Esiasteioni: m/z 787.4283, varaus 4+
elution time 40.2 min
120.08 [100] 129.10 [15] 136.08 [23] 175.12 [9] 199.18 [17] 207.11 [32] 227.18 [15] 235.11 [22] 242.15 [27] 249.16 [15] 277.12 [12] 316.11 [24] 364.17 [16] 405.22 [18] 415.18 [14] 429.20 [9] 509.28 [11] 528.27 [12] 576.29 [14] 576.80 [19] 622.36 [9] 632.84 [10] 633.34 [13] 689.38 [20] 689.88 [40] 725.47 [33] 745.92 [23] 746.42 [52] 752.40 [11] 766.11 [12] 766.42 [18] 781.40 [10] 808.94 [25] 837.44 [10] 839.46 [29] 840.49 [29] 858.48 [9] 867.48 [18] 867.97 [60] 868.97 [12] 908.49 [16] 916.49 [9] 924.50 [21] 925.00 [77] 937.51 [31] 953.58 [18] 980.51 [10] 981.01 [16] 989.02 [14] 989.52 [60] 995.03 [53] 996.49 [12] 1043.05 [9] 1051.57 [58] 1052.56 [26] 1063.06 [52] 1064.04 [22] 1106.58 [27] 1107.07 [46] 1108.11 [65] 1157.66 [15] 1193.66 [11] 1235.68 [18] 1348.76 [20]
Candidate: GAIYLDEAVILDGTVITGRNPDAAKEFGLK
Posterior probability: 90%
Runners-up: none close
Modifications: none
Explained intensity: 32%
Cleavages seen: 10 of 29
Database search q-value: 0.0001
Precursor neutral mass: 3145.684 Da
Peak identities:
immonium F	120.08
y1-H2O	129.10
immonium Y	136.08
b3	242.15
internal DEA	316.11
b4	405.22
internal DEAV	415.18
internal LDEA	429.20
y14^2+	752.40
y15^2+	808.94
y16^2+	858.48
y18^2+	937.51
y19^2+	995.03
y20-NH3^2+	1043.05
y20^2+	1051.57
y21^2+	1108.11
y22^2+	1157.66

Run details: Species in the dataset: Nitratidesulfovibrio vulgaris str. Hildenborough and Methanococcus maripaludis S2. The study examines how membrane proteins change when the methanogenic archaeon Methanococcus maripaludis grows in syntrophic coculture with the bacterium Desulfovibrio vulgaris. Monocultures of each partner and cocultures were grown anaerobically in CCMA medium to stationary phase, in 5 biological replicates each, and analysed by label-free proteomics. Recorded for this sample: treatment: monoculture; material: whole cells; medium: CCMA medium, anaerobic, 37 °C; time: stationary phase. Proteins were digested with trypsin. Setup: Orbitrap Exploris 480, HCD.